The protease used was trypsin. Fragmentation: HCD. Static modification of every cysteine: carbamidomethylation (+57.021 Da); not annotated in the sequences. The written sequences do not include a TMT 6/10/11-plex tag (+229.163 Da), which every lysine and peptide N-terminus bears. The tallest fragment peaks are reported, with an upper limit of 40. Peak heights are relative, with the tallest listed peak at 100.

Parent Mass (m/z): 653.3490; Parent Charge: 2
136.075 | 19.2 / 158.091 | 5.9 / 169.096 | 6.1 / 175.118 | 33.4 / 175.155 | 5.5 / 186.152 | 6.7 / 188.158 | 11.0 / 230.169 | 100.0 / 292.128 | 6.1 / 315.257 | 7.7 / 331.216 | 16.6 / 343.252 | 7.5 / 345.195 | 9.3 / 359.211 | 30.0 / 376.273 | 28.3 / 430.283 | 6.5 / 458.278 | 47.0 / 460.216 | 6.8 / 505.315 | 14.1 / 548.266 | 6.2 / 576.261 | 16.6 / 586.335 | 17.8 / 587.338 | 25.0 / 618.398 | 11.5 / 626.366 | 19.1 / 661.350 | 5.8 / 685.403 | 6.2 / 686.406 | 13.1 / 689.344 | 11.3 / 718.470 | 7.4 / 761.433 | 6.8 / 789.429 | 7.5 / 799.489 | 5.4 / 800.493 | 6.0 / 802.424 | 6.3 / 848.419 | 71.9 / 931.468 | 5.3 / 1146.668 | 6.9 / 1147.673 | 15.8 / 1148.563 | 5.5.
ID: LDPAYQVDR, probability 99%
PTMs: only the fixed ones
Elemental formula: C55[13C]4H93N14[15N]O18
Precursor mass error: -7.1 ppm
Backbone bonds with an ion: 5 of 8
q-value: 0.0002
Peak labels: y1 (175.118), y7 (848.419), b1 (343.252), b2 (458.278), b4 (626.366), b5 (789.429), y1-17 (158.091), a1 (315.257), a2 (430.283), a5 (761.433), int. PAYQ (460.216), imm Y (136.075), intact tag (230.169)